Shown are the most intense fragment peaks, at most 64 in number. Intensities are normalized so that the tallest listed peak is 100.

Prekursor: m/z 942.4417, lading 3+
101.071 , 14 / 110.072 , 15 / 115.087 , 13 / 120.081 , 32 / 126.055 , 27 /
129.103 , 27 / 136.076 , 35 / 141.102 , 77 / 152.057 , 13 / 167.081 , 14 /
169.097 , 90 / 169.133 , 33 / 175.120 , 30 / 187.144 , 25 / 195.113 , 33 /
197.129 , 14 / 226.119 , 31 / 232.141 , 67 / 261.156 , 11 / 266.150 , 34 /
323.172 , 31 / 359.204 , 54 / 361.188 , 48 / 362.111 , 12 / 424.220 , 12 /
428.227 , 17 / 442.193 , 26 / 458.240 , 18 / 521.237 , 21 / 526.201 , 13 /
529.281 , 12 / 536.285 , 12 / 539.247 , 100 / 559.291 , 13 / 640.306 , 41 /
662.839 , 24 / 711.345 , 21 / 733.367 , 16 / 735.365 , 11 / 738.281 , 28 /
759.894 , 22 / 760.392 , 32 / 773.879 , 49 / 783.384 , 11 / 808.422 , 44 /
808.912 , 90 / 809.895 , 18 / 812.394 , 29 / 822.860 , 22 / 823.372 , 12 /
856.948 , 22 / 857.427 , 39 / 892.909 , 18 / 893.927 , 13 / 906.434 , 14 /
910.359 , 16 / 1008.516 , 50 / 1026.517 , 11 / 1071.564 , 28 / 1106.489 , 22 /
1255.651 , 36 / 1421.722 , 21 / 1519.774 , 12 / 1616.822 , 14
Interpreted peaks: 175.12 y1; 359.20 y3; 526.20 y4; 738.28 y6; 910.36 y8; 1106.49 y10; 822.86 y15^2; 428.23 y4-98; 640.31 y6-98; 711.35 y7-98; 812.39 y8-98; 1008.52 y10-98; 773.88 y15-98^2; 197.13 b2-18; 559.29 b6-18; 187.14 a2; 323.17 PPQ internal; 361.19 FVN internal; 424.22 PPQT internal; 442.19 PQTD internal; 539.25 PPQTD internal; 101.07 Q immonium; 120.08 F immonium; 136.08 Y immonium
Proposed peptide: TIGSAFVNDYLPPQTDPVTAPDS[Phospho]PSR, probability 0.90
Modified residues: phosphorylation on S23; Calculated monoisotopic mass: 2824.2957 Da; Mass error: +2.7 ppm; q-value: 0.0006; Protein: Uncharacterized protein (NCU01729, V5IN99); Residues: 435-460; Order not shown by the fragments: T1-L11, P12-D16, P17-V18, T19-A20, P21-D22, P24-S25

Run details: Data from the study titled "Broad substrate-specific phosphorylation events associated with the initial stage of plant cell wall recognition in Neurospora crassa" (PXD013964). organism=Neurospora crassa. Recorded for this sample: strain: FGSC 2489; genotype: wild type; medium: Vogel's salts, pre-grown on 2% sucrose; treatment: D-galacturonic acid + L-rhamnose; dose: 1 mM each; time: 2 minute; extract: IMAC phosphopeptide enrichment. Proteolysis: trypsin. The peptides were measured on Q Exactive.